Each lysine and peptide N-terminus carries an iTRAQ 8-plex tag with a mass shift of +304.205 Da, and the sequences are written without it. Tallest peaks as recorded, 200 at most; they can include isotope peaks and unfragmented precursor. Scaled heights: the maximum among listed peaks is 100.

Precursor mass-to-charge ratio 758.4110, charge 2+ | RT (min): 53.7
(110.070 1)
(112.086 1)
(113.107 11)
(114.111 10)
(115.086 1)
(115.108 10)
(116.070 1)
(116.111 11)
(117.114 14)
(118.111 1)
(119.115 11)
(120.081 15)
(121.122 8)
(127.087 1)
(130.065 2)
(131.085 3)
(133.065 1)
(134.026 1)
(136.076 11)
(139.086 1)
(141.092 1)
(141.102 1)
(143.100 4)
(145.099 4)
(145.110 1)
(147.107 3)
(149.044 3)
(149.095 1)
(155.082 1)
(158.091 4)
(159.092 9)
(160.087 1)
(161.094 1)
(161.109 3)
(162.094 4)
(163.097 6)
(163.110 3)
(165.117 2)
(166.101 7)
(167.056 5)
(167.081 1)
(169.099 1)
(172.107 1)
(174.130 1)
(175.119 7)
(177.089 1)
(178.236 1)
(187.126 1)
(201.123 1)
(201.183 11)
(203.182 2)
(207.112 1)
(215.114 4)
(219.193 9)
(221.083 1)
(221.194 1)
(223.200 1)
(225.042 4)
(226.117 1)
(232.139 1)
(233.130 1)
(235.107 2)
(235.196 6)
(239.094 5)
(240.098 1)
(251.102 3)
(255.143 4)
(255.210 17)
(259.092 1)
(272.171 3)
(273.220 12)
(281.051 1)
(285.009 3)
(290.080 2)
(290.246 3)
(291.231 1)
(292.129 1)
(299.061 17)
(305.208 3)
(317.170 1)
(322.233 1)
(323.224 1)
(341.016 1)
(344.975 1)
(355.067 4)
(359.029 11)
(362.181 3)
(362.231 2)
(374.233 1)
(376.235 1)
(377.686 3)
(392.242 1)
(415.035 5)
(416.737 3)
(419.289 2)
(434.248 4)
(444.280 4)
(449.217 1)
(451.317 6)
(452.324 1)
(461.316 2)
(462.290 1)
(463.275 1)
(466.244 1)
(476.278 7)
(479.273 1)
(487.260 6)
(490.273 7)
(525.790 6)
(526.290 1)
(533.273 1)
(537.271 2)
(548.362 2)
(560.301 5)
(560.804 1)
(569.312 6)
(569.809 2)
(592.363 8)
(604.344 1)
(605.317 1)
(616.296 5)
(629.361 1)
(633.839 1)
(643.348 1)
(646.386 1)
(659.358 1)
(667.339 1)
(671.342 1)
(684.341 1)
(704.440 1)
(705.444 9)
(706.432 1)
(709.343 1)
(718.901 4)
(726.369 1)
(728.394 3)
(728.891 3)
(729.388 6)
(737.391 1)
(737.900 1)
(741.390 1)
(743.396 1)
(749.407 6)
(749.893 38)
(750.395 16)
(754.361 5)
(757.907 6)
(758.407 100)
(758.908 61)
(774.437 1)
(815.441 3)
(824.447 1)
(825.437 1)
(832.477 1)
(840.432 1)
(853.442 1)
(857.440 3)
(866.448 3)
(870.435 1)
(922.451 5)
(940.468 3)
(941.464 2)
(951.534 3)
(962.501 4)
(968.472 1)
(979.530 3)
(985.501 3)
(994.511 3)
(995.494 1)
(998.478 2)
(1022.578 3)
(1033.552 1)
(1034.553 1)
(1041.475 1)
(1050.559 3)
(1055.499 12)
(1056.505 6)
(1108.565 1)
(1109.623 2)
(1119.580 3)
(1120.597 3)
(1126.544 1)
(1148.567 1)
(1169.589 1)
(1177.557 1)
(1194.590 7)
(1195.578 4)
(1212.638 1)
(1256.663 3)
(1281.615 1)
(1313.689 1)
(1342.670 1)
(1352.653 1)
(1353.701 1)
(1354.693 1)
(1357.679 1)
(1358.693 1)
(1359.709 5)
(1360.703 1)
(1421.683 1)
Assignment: RGGAWFASFGR - 0.99
Theoretical neutral mass: 1514.8049 Da | Error: +1.7 ppm | Share of listed intensity explained: 50% | Bonds covered: 9 of 10 | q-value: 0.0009 | Protein match: NADH dehydrogenase [ubiquinone] flavoprotein 1, mitochondrial (NDUFV1, P25708) | Residues: 257-267 | Protein's organism: Bos taurus | Stretches of unproven order: G3-A4
Annotated peaks: 758.407 is precursor++ | 758.908 is precursor++ M+1 | 749.893 is precursor-NH3++ | 750.395 is precursor-NH3++ M+1 | 117.114 is tag reporter | 1055.499 is y10 | 116.111 is tag reporter | 119.115 is tag reporter | 113.107 is tag reporter | 114.111 is tag reporter | 115.108 is tag reporter | 159.092 is Imm-W | 121.122 is tag reporter | 175.119 is y1 | 490.273 is b6++ | 749.407 is precursor-H2O++ | 1056.505 is y10 M+1 | 569.312 is b8++ | 525.790 is b7++ | 560.301 is b8-H2O++ | 962.501 is b6-NH3 | 158.091 is y1-NH3 | 215.114 is y2-NH3 | 305.208 is whole tag | 416.737 is b5++ | 1022.578 is a7 | 1050.559 is b7 | 815.441 is b5-NH3 | 979.530 is b6 | 1119.580 is b8-H2O | 362.181 is y3-NH3 | 461.316 is b1 | 998.478 is y9 | 569.809 is b8++ M+1 | 537.271 is y5 | 832.477 is b5 | 629.361 is b4-NH3 | 232.139 is y2 | 684.341 is y6 | 526.290 is b7++ M+1 | 112.086 is Imm-R-NH3 | 870.435 is y7 | 466.244 is y4 | 1034.553 is b7-NH3 M+1 | 560.804 is b8-H2O++ M+1 | 671.342 is b10++ | 118.111 is tag reporter | 292.129 is internal-SFG | 1033.552 is b7-NH3 | 633.839 is b9-H2O++ | 449.217 is y4-NH3 | 646.386 is b4

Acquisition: Source organism: Bos taurus. The study examines how infection with the liver fluke Fasciola gigantica changes the serum proteome of water buffaloes, in search of diagnostic biomarkers. Infected and mock-infected buffaloes were sampled at 3, 42 and 70 days post-infection, and pooled serum samples were compared by iTRAQ 8-plex labelling. Selected proteins were then validated by PRM. Experimental condition: material: serum; extract: abundant protein depletion (ProteoMiner), tryptic peptides. Protein cleavage by trypsin. MS/MS on LTQ Orbitrap, fragmentation by HCD.